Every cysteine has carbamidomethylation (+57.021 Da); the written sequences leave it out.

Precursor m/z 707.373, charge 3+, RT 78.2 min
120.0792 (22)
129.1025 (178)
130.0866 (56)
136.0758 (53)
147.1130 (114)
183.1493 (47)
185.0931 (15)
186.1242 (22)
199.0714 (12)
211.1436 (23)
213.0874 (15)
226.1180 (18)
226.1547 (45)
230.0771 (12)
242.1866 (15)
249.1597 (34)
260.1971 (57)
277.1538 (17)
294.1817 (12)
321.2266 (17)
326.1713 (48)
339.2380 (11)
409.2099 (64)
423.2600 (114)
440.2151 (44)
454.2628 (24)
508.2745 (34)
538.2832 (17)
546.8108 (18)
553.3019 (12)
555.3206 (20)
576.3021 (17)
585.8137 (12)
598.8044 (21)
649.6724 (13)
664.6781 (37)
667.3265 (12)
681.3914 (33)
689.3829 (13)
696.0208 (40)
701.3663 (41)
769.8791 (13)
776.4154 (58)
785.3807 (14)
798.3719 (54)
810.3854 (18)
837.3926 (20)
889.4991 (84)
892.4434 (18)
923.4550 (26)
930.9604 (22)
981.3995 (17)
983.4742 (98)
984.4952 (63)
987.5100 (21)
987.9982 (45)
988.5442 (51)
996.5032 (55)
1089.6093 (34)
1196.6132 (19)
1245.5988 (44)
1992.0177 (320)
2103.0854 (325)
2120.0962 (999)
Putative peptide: KPLDNIKDNVGKMEDYIK
Match confidence: 99%
Molecular formula: C93H154N24O30S
Matched intensity: 67%
Protein: Merozoite surface protein 1 (MSP1, Q8I0U8)
Protein positions: 241-258
Taxon: Plasmodium falciparum
Neutral mass: 2119.097 Da
Peak labels:
- y1, 147.11
- y2, 260.20
- y3, 423.26
- y4, 538.28
- y5, 667.33
- y6, 798.37
- y8, 983.47
- y10, 1196.61
- y10^2, 598.80
- y17, 1992.02
- y17^2, 996.50
- y17^3, 664.68
- b2, 226.15
- b3, 339.24
- b4, 454.26
- b6, 681.39
- b16^2, 930.96
- b17^2, 987.51
- y1-H2O, 129.10
- y1-NH3, 130.09
- y2-H2O, 242.19
- y17-NH3^2, 988.00
- b3-H2O, 321.23
- prec-H2O^3, 701.37
- prec, 2120.10
- internal PLD, 326.17
- internal PLDN, 440.22
- immonium Y, 136.08

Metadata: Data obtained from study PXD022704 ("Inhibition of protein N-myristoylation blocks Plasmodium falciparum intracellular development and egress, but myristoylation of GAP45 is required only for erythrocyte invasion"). Sample organism: Plasmodium falciparum 3D7. Sample details: strain: 3D7; material: schizont-stage parasites (saponin-lysed infected erythrocytes); treatment: vehicle (DMSO); time: 11 hours labelling, 34 to 45 hours post-invasion; medium: RPMI 1640 with Albumax II; extract: YnMyr-labelled proteins, neutravidin enriched. Proteins were subjected to digestion with trypsin. MS used: Q Exactive.